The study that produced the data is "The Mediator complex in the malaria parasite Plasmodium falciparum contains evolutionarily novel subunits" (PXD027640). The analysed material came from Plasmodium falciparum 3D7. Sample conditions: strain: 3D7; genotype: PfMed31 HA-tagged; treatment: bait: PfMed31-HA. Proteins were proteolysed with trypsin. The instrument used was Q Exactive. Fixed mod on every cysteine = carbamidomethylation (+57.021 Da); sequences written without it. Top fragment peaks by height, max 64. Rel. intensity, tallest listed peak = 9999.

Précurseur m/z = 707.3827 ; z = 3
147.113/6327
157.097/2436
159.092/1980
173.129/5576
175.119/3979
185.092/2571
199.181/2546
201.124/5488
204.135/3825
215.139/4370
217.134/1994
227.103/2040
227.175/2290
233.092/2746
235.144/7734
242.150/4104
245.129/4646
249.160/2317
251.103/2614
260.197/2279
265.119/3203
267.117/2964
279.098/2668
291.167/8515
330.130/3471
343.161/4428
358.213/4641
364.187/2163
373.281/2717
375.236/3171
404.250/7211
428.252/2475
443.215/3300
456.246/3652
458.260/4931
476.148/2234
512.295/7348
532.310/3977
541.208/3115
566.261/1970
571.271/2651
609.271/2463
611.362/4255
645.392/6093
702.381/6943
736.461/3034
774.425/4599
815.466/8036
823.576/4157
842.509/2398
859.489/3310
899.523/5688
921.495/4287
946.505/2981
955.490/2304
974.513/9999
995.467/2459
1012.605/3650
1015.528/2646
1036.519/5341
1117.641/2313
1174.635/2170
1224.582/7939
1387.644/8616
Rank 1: KTDLPFLMSIDDVLQISGK - very strong, 99%
Mods: none
Elemental formula: C95H158N22O30S
Theoretical neutral mass: 2119.1235 Da
Explained intensity: 36%
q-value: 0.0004
Organism: Plasmodium falciparum
Precursor neutral mass: 2119.126 Da
Order not shown by the fragments: K1-L4, P5-F6, S9-I10, D12-V13
Assigned peaks:
147.113/6327 [y1]
157.097/2436 [?]
159.092/1980 [?]
173.129/5576 [?]
175.119/3979 [?]
185.092/2571 [?]
199.181/2546 [?]
201.124/5488 [?]
204.135/3825 [y2]
215.139/4370 [?]
217.134/1994 [?]
227.103/2040 [?]
227.175/2290 [?]
233.092/2746 [?]
235.144/7734 [?]
242.150/4104 [?]
245.129/4646 [?]
249.160/2317 [?]
251.103/2614 [?]
260.197/2279 [?]
265.119/3203 [?]
267.117/2964 [?]
279.098/2668 [?]
291.167/8515 [y3]
330.130/3471 [int. DDV]
343.161/4428 [?]
358.213/4641 [int. LPF]
364.187/2163 [?]
373.281/2717 [?]
375.236/3171 [?]
404.250/7211 [y4]
428.252/2475 [?]
443.215/3300 [int. IDDV]
456.246/3652 [int. DVLQ]
458.260/4931 [b4]
476.148/2234 [?]
512.295/7348 [?]
532.310/3977 [y5]
541.208/3115 [?]
566.261/1970 [?]
571.271/2651 [?]
609.271/2463 [?]
611.362/4255 [?]
645.392/6093 [y6]
702.381/6943 [b6]
736.461/3034 [?]
774.425/4599 [?]
815.466/8036 [b7]
823.576/4157 [?]
842.509/2398 [?]
859.489/3310 [y8]
899.523/5688 [?]
921.495/4287 [?]
946.505/2981 [b8]
955.490/2304 [?]
974.513/9999 [y9]
995.467/2459 [?]
1012.605/3650 [?]
1015.528/2646 [b9-H2O]
1036.519/5341 [?]
1117.641/2313 [?]
1174.635/2170 [y11]
1224.582/7939 [?]
1387.644/8616 [?]